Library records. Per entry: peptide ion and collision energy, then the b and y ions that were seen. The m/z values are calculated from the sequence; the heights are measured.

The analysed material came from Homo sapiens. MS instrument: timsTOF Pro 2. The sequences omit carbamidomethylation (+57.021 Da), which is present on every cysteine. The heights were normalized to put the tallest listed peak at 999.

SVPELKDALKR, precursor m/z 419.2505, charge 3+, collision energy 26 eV
301.685=445 [y5++]
303.214=602 [y2]
365.732=325 [y6++]
416.298=578 [y3]
422.274=120 [y7++]
486.795=999 [y8++]
487.335=638 [y4]
535.322=746 [y9++]
602.362=530 [y5]
730.457=265 [y6]
843.541=481 [y7]
972.584=156 [y8]

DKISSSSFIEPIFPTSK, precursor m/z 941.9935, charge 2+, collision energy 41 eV
234.145=999 [y2]
244.129=643 [b2]
357.213=329 [b3]
432.245=561 [y4]
444.245=383 [b4]
531.277=903 [b5]
579.314=301 [y5]
618.309=684 [b6]
705.341=329 [b7]
789.451=493 [y7]
852.410=671 [b8]
918.493=342 [y8]
965.494=301 [b9]
1031.577=342 [y9]
1094.536=780 [b10]
1178.646=315 [y10]
1191.589=342 [b11]
1265.678=137 [y11]
1352.710=150 [y12]
1439.742=287 [y13]
1451.742=493 [b13]
1526.774=342 [y14]

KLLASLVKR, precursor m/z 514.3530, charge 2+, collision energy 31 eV
355.270=36 [b3]
402.282=76 [y3]
426.307=199 [b4]
515.366=152 [y4]
602.398=391 [y5]
626.424=40 [b6]
673.436=829 [y6]
725.492=87 [b7]
786.520=999 [y7]
853.587=130 [b8]
899.604=268 [y8]

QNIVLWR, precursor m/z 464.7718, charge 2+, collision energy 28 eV
356.193=82 [b3]
361.198=272 [y2]
474.282=999 [y3]
573.351=632 [y4]
686.435=354 [y5]
800.478=291 [y6]

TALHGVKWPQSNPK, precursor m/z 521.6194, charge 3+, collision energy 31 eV
290.166=364 [b6++]
335.680=216 [y6++]
358.208=68 [y3]
423.235=278 [b4]
445.241=216 [y4]
480.257=68 [b5]
492.767=456 [y8++]
573.299=259 [y5]
579.325=123 [b6]
639.341=197 [y11++]
660.346=62 [b12++]
670.352=999 [y6]
695.883=62 [y12++]
707.420=382 [b7]
856.431=308 [y7]
893.499=290 [b8]
984.526=204 [y8]
1140.616=308 [y10]

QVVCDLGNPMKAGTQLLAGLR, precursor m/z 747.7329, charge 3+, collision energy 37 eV
416.262=333 [y4]
487.233=333 [b4]
529.346=146 [y5]
763.927=786 [y15++]
820.469=706 [y16++]
871.536=280 [y8]
957.998=546 [y18++]
977.498=426 [b19++]
999.595=360 [y10]
1007.532=999 [y19++]
1127.690=360 [y11]

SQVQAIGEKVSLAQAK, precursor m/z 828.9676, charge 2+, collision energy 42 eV
216.098=321 [b2]
315.166=792 [b3]
417.246=276 [y4]
443.225=310 [b4]
514.262=999 [b5]
530.330=562 [y5]
617.362=792 [y6]
627.346=666 [b6]
716.430=390 [y7]
844.525=299 [y8]
973.568=241 [y9]
1030.589=930 [y10]
1143.673=390 [y11]
1214.710=264 [y12]
1311.727=356 [b13]
1439.785=253 [b14]
1441.837=115 [y14]

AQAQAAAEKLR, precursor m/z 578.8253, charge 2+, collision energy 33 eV
271.140=457 [b3]
399.199=999 [b4]
416.298=557 [y3]
470.236=157 [b5]
545.341=328 [y4]
616.378=585 [y5]
687.415=614 [y6]
758.452=300 [y7]
957.548=143 [y9]

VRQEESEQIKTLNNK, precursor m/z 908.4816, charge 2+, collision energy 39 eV
375.199=929 [y3]
589.330=999 [y5]
642.321=256 [b5]
717.425=790 [y6]
958.568=534 [y8]
1227.633=465 [b10]

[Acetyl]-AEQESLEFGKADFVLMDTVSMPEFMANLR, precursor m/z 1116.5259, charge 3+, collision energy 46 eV
402.246=236 [y3]
473.283=236 [y4]
489.247=999 [y8++]
581.275=123 [b10++]
587.231=236 [b5]
674.307=112 [b12++]
797.375=483 [b14++]
853.917=270 [b15++]
977.487=853 [y8]
1027.475=528 [b18++]
1108.528=393 [y9]
1195.560=573 [y10]
1347.606=258 [b12]
1372.627=112 [b24++]
1395.676=168 [y12]
1593.743=348 [b14]

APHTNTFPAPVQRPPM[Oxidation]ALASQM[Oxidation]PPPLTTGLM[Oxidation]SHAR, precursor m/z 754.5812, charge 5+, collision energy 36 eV
261.127=646 [b5++]
470.247=999 [y4]
600.314=804 [y11++]
709.370=877 [b13++]
757.897=451 [b14++]
770.884=621 [y14++]
878.429=792 [y16++]
888.436=122 [y8]
937.453=865 [b9]

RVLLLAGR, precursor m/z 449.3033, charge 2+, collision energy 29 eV
303.178=236 [y3]
416.262=118 [y4]
482.345=440 [b4]
529.346=644 [y5]
595.429=644 [b5]
642.430=387 [y6]
666.466=698 [b6]
723.488=526 [b7]
741.498=999 [y7]

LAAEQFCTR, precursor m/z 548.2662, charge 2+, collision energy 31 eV
185.128=270 [b2]
276.167=259 [y2]
385.208=599 [b4]
436.197=740 [y3]
513.267=729 [b5]
583.266=917 [y4]
711.324=858 [y5]
840.367=976 [y6]
911.404=999 [y7]
982.441=118 [y8]

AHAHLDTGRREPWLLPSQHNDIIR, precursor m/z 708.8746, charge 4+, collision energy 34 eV
384.212=537 [y6++]
530.283=403 [b5]
540.283=581 [y9++]
630.357=924 [y5]
645.310=671 [b6]
877.466=999 [b15++]
969.508=149 [b17++]
982.506=149 [y8]
1033.538=671 [b18++]